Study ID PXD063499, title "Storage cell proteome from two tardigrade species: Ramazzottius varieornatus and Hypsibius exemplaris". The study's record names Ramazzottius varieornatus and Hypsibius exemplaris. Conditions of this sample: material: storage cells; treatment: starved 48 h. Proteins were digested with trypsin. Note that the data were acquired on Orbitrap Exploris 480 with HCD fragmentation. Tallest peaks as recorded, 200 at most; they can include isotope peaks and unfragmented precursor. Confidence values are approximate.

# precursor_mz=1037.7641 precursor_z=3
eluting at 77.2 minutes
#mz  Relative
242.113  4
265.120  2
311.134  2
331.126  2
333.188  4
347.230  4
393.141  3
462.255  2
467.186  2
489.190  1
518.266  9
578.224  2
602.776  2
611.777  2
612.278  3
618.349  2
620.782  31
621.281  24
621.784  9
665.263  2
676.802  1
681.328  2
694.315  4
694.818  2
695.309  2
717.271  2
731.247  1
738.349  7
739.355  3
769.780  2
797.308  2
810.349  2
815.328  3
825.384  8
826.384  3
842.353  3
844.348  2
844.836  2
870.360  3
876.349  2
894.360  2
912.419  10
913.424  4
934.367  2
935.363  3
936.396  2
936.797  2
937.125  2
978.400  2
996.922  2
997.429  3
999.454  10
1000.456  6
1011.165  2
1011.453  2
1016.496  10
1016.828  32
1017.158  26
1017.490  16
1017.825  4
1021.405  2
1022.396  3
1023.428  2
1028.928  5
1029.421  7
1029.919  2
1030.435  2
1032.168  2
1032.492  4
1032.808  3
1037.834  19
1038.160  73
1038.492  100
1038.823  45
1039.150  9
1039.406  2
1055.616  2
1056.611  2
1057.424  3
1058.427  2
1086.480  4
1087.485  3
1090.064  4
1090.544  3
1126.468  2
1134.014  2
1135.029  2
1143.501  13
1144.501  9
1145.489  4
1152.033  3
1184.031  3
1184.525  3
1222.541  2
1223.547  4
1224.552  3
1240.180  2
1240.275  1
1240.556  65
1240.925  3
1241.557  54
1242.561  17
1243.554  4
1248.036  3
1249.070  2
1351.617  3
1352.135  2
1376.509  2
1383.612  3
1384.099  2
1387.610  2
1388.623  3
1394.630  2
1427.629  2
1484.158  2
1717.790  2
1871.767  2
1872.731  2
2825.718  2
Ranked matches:
1) GQYGGDSQTYSSYTDNFPGSSSSGYGQGTR, high
Modifications: none | Calculated monoisotopic mass: 3110.2762 Da | Organism: Ramazzottius varieornatus
Annotation: 333.188 -> y3; 518.266 -> y5; 681.328 -> y6; 738.349 -> y7; 825.384 -> y8; 912.419 -> y9; 999.454 -> y10; 1086.480 -> y11; 1143.501 -> y12; 1240.556 -> y13; 620.782 -> y13^2+; 1387.610 -> y14; 694.315 -> y14^2+; 578.224 -> b6; 665.263 -> b7; 894.360 -> b9; 1057.424 -> b10; 1126.468 -> y12-17; 1222.541 -> y13-18; 1223.547 -> y13-17; 611.777 -> y13-18^2+; 876.349 -> b9-18; 1039.406 -> b10-18; 1029.421 -> a10; 242.113 -> internal PGS; 265.120 -> internal TY; 331.126 -> internal DSQ; 393.141 -> internal YGGD; 612.278 -> y13-18^2+ M+1; 621.281 -> y13^2+ M+1; 621.784 -> y13^2+ M+2; 694.818 -> y14^2+ M+1; 739.355 -> y7 M+1; 826.384 -> y8 M+1; 913.424 -> y9 M+1; 1000.456 -> y10 M+1; 1058.427 -> b10 M+1; 1087.485 -> y11 M+1; 1144.501 -> y12 M+1; 1224.552 -> y13-17 M+1; 1241.557 -> y13 M+1; 1242.561 -> y13 M+2; 1243.554 -> y13 M+3; 1388.623 -> y14 M+1